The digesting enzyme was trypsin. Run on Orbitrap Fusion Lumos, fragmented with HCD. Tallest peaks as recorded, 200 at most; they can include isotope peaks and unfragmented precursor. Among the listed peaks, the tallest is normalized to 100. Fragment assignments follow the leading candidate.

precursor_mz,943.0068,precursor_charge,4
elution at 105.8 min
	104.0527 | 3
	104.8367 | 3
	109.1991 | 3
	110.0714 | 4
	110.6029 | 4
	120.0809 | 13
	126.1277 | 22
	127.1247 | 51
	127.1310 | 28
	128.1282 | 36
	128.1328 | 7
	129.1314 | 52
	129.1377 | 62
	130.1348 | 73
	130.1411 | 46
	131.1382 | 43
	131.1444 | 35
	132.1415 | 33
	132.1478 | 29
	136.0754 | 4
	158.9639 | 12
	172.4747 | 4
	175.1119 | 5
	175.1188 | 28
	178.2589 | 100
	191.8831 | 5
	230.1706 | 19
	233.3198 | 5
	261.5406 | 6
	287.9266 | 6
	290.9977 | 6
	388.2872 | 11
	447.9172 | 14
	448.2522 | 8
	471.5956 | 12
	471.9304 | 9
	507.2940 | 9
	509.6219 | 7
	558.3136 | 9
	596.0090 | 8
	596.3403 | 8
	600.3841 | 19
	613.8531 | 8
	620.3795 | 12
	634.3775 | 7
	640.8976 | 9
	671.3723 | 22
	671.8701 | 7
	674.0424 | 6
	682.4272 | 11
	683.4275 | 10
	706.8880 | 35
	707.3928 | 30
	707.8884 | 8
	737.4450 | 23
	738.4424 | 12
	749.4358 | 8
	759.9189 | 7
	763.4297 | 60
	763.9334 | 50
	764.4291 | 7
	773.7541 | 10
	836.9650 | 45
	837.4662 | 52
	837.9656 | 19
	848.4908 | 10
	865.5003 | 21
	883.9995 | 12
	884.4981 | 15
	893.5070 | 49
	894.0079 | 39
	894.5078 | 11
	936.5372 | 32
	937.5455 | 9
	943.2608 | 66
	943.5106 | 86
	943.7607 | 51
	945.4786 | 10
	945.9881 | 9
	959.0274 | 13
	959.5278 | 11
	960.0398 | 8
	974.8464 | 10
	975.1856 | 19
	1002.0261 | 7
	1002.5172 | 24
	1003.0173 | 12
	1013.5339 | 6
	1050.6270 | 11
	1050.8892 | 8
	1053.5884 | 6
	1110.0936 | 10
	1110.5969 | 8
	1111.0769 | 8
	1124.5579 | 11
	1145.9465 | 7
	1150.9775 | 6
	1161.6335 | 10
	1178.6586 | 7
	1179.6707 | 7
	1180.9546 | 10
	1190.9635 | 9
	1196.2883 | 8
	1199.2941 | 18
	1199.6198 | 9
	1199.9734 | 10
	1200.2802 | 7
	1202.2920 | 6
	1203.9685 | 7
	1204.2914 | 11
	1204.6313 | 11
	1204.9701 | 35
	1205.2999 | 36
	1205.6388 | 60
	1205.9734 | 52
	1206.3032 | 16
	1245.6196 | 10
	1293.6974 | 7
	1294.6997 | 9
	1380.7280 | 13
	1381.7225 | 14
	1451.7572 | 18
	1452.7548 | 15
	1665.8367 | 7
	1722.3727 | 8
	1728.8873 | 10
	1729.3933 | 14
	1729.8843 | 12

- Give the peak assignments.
  * 104.0527 = imm. M
* 110.0714 = imm. H
* 120.0809 = imm. F
* 126.1277 = reporter
* 127.1247 = reporter
* 127.1310 = reporter
* 128.1282 = reporter
* 128.1328 = reporter
* 129.1314 = reporter
* 129.1377 = reporter
* 130.1348 = reporter
* 130.1411 = reporter
* 131.1382 = reporter
* 131.1444 = reporter
* 132.1415 = reporter
* 132.1478 = reporter
* 175.1188 = y1
* 600.3841 = y5
* 613.8531 = b5(2+)
* 634.3775 = b3
* 671.3723 = b6(2+)
* 671.8701 = b6(2+) iso1
* 706.8880 = b7(2+)
* 707.3928 = b7(2+) iso1
* 707.8884 = b7(2+) iso2
* 737.4450 = y6
* 738.4424 = y6 iso1
* 763.4297 = b8(2+)
* 763.9334 = b8(2+) iso1
* 764.4291 = b8(2+) iso2
* 836.9650 = b9(2+)
* 837.4662 = b9(2+) iso1
* 837.9656 = b9(2+) iso2
* 865.5003 = y7
* 884.4981 = b10-18(2+)
* 893.5070 = b10(2+)
* 894.0079 = b10(2+) iso1
* 894.5078 = b10(2+) iso2
* 936.5372 = y8
* 937.5455 = y8 iso1
* 959.0274 = b11(2+)
* 959.5278 = b11(2+) iso1
* 1110.0936 = b14(2+)
* 1110.5969 = b14(2+) iso1
* 1161.6335 = y10-17
* 1178.6586 = y10
* 1179.6707 = y10 iso1
* 1293.6974 = y11
* 1294.6997 = y11 iso1
* 1380.7280 = y12
* 1381.7225 = y12 iso1
* 1451.7572 = y13
* 1452.7548 = y13 iso1

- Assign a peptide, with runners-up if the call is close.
  (tmtpro)-TIDC(cam)K(tmtpro)DAIFIMTSNVASDEIAQHALQLR (confidence 99%)

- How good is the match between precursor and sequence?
  The deviation from the calculated m/z of 943.0032 is +3.9 ppm.

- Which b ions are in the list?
  b3, b5, b6, b7, b8, b9, b10, b11 and b14.